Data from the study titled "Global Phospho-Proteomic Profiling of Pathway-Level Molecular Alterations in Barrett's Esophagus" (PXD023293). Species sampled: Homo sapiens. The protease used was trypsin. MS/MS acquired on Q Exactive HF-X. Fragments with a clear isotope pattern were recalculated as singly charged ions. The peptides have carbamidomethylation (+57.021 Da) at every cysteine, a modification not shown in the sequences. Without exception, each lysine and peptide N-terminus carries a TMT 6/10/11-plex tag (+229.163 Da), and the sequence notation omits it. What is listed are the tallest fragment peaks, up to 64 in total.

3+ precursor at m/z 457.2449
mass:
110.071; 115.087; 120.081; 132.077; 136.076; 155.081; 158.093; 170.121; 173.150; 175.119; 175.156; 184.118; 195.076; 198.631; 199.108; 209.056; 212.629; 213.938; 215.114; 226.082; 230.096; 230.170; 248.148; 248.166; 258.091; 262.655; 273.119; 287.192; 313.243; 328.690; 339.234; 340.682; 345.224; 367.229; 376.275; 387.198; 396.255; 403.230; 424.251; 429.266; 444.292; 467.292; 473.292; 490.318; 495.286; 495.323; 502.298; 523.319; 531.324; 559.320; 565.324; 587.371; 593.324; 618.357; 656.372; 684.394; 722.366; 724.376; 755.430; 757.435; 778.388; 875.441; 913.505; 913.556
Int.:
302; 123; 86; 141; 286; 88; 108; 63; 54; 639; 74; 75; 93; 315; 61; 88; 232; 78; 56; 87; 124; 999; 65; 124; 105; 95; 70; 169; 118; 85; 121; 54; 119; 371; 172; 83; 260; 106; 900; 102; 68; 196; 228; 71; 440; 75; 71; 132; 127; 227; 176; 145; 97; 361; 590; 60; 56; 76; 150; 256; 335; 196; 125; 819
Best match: GHAPCSSVLGR (confidence 99%)
Chemical formula: C54[13C]4H97N18[15N]O17S; Calculated mass: 1368.7135 Da; Intensity explained: 45%; Bond coverage: 9 of 10; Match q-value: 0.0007; Protein: Latent-transforming growth factor beta-binding protein 2 (LTBP2, Q14767); Protein's organism: Homo sapiens; Neutral mass: 1368.713 Da
Marked peaks:
m/z 230.170: cleaved tag
m/z 424.251: b2
m/z 175.119: y1
m/z 495.286: b3
m/z 618.357: y6
m/z 778.388: y7
m/z 110.071: H immonium
m/z 396.255: a2
m/z 212.629: b2 2+
m/z 875.441: y8
m/z 467.292: a3
m/z 287.192: b1
m/z 531.324: y5
m/z 345.224: y3
m/z 158.093: y1-NH3
m/z 444.292: y4
m/z 248.148: b3 2+
m/z 215.114: y2-NH3